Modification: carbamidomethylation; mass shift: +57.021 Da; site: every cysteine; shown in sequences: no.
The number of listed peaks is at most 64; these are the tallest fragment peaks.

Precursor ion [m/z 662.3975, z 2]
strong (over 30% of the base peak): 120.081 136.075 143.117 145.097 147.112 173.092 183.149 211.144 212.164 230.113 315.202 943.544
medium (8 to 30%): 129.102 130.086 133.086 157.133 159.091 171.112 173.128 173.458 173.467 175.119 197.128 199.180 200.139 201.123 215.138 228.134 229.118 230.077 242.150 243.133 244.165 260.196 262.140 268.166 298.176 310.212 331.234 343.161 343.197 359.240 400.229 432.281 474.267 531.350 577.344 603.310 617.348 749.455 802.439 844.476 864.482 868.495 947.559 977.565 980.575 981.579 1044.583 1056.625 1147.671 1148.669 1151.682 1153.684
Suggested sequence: GLPIVNLLELDK
Estimated probability: 0.99
Molecular formula: C61H106N14O18
Backbone bonds with an ion: 7 of 11
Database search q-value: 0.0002
Order not shown by the fragments: G1-L2, N6-L7, L8-L10
Peaks accounted for: 129.102 (y1-H2O), 130.086 (y1-NH3), 143.117 (a2), 147.112 (y1), 171.112 (b2), 262.140 (y2), 268.166 (b3), 577.344 (y10++), 617.348 (y5), 844.476 (y7), 943.544 (y8), 1056.625 (y9), 1153.684 (y10)

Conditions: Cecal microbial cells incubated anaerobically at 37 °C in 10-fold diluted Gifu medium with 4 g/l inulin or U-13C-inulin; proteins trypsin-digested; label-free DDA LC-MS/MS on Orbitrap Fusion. Digestion: trypsin. Spectra from Orbitrap Fusion, fragmentation method HCD.